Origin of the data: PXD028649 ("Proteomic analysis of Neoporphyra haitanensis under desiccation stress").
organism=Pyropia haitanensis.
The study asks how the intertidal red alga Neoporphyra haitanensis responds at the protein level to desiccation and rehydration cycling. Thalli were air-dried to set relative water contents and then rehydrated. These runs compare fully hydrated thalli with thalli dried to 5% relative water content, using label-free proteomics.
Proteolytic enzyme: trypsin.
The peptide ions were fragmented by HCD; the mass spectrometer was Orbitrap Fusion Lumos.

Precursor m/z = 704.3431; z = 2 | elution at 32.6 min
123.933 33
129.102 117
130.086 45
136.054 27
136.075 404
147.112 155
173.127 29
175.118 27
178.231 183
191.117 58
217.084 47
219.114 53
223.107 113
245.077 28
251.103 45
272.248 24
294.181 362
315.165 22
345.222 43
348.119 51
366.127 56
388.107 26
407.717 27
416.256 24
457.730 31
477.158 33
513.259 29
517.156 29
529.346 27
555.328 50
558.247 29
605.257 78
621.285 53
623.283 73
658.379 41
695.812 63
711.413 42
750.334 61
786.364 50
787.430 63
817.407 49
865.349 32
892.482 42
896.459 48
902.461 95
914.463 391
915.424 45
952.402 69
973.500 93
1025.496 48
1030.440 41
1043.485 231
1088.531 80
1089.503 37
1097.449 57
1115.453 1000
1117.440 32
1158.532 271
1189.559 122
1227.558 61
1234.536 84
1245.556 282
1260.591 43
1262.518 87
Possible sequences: {"FATDADEELAAVR": 0.90}
PTMs: none; Monoisotopic mass: 1406.6678 Da; Share of listed intensity explained: 13%; Source protein: Uncharacterized protein (I4F81_002100, A0ACC3BP46); Protein positions: 500-512
Peak identities: 1189.559 y11 | 902.461 y8 | 973.500 y9 | 1088.531 y10 | 787.430 y7 | 191.117 a2 | 219.114 b2 | 345.222 y3 | 1260.591 y12 | 658.379 y6 | 529.346 y5 | 175.118 y1 | 416.256 y4